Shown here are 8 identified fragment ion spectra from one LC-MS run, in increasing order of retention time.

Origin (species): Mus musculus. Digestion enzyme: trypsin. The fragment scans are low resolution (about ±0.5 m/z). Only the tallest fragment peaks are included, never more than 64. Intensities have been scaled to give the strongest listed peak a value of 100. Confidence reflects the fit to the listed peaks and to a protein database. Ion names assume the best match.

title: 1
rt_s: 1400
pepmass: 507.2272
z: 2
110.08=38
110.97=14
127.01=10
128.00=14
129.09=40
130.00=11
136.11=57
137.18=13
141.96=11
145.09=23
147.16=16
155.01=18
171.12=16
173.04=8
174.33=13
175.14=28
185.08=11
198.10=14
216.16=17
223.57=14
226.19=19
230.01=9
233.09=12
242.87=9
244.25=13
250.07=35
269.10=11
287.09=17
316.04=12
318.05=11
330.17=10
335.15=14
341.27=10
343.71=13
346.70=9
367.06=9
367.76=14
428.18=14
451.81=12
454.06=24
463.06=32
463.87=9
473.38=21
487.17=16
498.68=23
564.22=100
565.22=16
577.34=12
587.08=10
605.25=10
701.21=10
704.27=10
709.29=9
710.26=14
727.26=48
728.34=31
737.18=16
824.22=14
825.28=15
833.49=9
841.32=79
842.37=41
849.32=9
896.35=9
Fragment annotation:
- y1 +R, 175.14
- y2 +C[Carbamidomethyl], 335.15
- y3 +Q, 463.06
- y4 +T, 564.22
- y5 +Y, 727.26
- y6 +N, 841.32
- b2 +AT, 173.04
- b3 +N, 287.09
- y2-NH3, 318.05
- y5-H2O, 709.29
- y5-NH3, 710.26
- b2-H2O, 155.01
- b3-H2O, 269.10
- a2, 145.09
- immonium Y, 136.11
- y3 M+1, 463.87
- y4 M+1, 565.22
- y6 M+1, 842.37
Call: ATNYTQC[Carbamidomethyl]R [99%]
Mass error: +0.2 ppm

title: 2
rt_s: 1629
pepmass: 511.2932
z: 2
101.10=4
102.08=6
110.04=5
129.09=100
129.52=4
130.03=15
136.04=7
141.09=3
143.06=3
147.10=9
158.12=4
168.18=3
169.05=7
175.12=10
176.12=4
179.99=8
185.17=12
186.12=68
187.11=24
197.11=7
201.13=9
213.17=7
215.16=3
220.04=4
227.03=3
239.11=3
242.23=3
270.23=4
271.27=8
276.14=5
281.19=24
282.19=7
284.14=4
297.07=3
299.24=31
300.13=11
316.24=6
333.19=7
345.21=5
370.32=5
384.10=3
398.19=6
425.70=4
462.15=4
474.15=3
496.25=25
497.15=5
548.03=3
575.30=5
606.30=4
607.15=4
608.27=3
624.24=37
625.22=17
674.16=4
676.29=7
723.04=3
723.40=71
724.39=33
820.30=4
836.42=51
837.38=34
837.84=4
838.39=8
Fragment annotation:
- y1 +R, 175.12
- y2 +T, 276.14
- y3 +G, 333.19
- y4 +Y, 496.25
- y5 +Q, 624.24
- y6 +V, 723.40
- y7 +I, 836.42
- b2 +GK, 186.12
- b3 +I, 299.24
- b4 +V, 398.19
- y3-NH3, 316.24
- y5-H2O, 606.30
- b2-H2O, 168.18
- b2-NH3, 169.05
- b3-H2O, 281.19
- a3, 271.27
- a4, 370.32
- immonium Y, 136.04
- y4 M+1, 497.15
- y5 M+1, 625.22
- y6 M+1, 724.39
- y7 M+1, 837.38
Call: GKIVQYGTR [99%]
Mass error: +0.2 ppm

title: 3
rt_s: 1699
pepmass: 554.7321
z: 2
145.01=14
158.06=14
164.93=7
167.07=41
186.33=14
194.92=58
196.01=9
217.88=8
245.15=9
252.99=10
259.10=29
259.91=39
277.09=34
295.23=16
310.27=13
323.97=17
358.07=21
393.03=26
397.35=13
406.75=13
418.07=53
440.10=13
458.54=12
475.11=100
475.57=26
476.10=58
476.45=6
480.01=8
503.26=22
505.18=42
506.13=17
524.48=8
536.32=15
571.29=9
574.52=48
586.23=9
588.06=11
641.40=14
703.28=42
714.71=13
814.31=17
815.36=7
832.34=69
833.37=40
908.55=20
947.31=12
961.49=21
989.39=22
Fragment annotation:
- y6, 574.52
- y7 +E, 703.28
- y8 +E, 832.34
- y9 +E, 961.49
- b2 +M[Oxidation]E, 277.09
- y1-NH3, 158.06
- y8-H2O, 814.31
- b2-H2O, 259.10
- y8 M+1, 833.37
Call: M[Oxidation]EEEEGAAAR [90%]
Mass error: -0.5 ppm

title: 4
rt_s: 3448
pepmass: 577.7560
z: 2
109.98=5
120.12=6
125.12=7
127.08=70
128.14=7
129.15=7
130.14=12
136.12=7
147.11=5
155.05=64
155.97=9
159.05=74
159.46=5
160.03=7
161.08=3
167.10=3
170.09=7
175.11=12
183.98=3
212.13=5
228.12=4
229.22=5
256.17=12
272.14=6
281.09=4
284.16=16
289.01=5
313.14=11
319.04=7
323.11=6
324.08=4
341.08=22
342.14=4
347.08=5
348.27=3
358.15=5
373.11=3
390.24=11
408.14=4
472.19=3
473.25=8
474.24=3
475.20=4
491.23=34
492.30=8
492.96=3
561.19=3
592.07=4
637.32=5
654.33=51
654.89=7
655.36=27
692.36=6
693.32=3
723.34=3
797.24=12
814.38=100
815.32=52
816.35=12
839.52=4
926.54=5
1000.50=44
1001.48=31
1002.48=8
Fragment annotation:
- y1 +R, 175.11
- y3 +TN, 390.24
- y4 +T, 491.23
- y5 +Y, 654.33
- y6 +C[Carbamidomethyl], 814.38
- y7 +W, 1000.50
- b2 +GP, 155.05
- b3 +W, 341.08
- y2-NH3, 272.14
- y3-NH3, 373.11
- y5-NH3, 637.32
- y6-NH3, 797.24
- b3-H2O, 323.11
- a2, 127.08
- a3, 313.14
- immonium Y, 136.12
- immonium W, 159.05
- y4 M+1, 492.30
- y6 M+1, 815.32
- y7 M+1, 1001.48
Call: GPWC[Carbamidomethyl]YTTNR [99%]
Mass error: -0.0 ppm

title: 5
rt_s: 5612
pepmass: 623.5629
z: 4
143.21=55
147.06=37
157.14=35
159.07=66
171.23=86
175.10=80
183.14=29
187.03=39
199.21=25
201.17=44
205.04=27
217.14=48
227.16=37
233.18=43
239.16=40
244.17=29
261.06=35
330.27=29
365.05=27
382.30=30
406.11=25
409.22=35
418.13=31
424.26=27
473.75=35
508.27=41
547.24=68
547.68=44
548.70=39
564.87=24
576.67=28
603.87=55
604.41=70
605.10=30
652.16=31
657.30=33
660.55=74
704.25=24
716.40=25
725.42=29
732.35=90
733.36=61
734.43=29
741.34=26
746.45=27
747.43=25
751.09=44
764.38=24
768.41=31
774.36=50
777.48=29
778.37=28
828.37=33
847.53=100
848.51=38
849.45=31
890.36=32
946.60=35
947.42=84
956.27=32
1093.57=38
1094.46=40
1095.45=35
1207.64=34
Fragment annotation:
- y1 +R, 175.10
- y3 +KD, 418.13
- y5 +WK, 732.35
- y6 +D, 847.53
- y6++, 424.26
- y7 +V, 946.60
- y8 +F, 1093.57
- y9++ +I, 603.87
- y10++ +I, 660.55
- y12++ +SE, 768.41
- y14++ +DE, 890.36
- b2 +AV, 171.23
- b4 +TH, 409.22
- b4++, 205.04
- b5 +V, 508.27
- y1-H2O, 157.14
- b14-H2O++, 764.38
- a3, 244.17
- b6-H2O or y8++, 547.24
- immonium W, 159.07
- y6 M+1, 848.51
Call: AVTHVGM[Oxidation]DESEIIFVDWKKDR [99%]
Mass error: +0.5 ppm

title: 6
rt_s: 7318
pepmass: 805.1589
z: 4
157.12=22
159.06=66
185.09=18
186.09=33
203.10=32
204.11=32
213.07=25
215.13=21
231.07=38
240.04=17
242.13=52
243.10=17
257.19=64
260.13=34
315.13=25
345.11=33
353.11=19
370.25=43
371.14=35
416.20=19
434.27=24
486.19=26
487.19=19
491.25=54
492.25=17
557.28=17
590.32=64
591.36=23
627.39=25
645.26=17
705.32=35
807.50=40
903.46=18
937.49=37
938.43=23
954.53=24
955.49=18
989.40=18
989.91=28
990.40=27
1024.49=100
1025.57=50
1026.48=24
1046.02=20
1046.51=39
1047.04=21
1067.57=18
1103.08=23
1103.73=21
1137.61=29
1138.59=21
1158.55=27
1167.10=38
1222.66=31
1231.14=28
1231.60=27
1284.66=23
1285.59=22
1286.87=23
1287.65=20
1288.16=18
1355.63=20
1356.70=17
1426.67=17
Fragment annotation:
- y2 +GK, 204.11
- y4 +TE, 434.27
- y5 +G, 491.25
- y6 +V, 590.32
- y7 +D, 705.32
- y7++, 353.11
- y9 +MT, 937.49
- y10 +S, 1024.49
- y11 +L, 1137.61
- y12 +F, 1284.66
- y13 +A, 1355.63
- y14 +A, 1426.67
- y17++ +HNK, 903.46
- y19++ +TA, 989.91
- y20++ +I, 1046.51
- y22++ +QL, 1167.10
- b2 +SA, 159.06
- b3 +T, 260.13
- b7, 645.26
- y2-H2O, 186.09
- y3-H2O, 315.13
- y4-H2O, 416.20
- b3-H2O, 242.13
- b5-NH3, 486.19
- b12-H2O, 1222.66
- y16+++ or b6-NH3, 557.28
- y5 M+1, 492.25
- y6 M+1, 591.36
- y9 M+1, 938.43
- y10 M+1, 1025.57
- y11 M+1, 1138.59
- y12 M+1, 1285.59
- y13 M+1, 1356.70
Call: SATENAAIQQLITAHNKAAFLSMTDVGTEGK [99%]
Mass error: -0.6 ppm

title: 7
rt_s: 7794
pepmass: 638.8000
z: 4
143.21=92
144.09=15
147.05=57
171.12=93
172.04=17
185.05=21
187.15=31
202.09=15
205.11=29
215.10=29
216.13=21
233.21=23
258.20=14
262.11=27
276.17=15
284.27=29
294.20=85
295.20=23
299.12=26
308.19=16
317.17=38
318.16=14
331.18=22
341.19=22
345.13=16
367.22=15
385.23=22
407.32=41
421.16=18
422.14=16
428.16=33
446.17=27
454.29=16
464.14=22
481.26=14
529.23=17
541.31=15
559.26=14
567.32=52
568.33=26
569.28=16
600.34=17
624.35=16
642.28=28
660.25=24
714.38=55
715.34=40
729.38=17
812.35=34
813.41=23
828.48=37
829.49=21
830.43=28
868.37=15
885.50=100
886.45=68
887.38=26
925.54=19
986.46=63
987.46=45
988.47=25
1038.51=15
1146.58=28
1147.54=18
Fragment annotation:
- y1 +K, 147.05
- y2 +F, 294.20
- y3 +L, 407.32
- y4 +C[Carbamidomethyl], 567.32
- y5 +F, 714.38
- y6 +N, 828.48
- y7 +G, 885.50
- y8 +T, 986.46
- y9 +C[Carbamidomethyl], 1146.58
- b2 +AV, 171.12
- b4 +LT, 385.23
- b6 +SQ, 600.34
- b7 +E, 729.38
- b8 +T, 830.43
- y2-H2O, 276.17
- y7-NH3, 868.37
- b4-H2O, 367.22
- b5-H2O, 454.29
- b9-H2O, 925.54
- a2, 143.21
- b3 or y4++, 284.27
- y6 M+1, 829.49
- y7 M+1, 886.45
- y8 M+1, 987.46
Call: AVLTSQETLFGGSDC[Carbamidomethyl]TGNFC[Carbamidomethyl]LFK [99%]
Mass error: -0.6 ppm

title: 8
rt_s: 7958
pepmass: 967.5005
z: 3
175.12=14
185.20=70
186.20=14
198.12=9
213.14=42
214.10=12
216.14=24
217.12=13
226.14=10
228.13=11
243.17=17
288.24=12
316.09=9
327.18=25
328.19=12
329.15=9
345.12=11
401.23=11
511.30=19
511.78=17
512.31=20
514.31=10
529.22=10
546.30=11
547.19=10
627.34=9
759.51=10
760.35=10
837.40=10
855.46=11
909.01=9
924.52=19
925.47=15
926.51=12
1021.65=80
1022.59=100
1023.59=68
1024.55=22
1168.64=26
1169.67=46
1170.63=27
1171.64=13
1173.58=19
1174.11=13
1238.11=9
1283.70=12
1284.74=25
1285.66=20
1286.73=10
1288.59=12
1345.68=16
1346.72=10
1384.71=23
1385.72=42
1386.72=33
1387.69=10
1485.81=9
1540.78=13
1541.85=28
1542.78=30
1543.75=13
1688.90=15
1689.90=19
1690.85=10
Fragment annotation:
- y1 +R, 175.12
- y2 +L, 288.24
- y3 +L, 401.23
- y4 +L, 514.31
- y6 +C[Carbamidomethyl]Y, 837.40
- y7 +S, 924.52
- y8 +P, 1021.65
- y8++, 511.30
- y9 +F, 1168.64
- y10 +D, 1283.70
- y11 +T, 1384.71
- y13 +GV, 1540.78
- b2 +VL, 213.14
- b3 +N, 327.18
- b6-NH3, 627.34
- b8-NH3, 855.46
- a2, 185.20
Call: VLNTESDLVNKFGVTDFPSC[Carbamidomethyl]YLLLR [99%]
Mass error: +0.2 ppm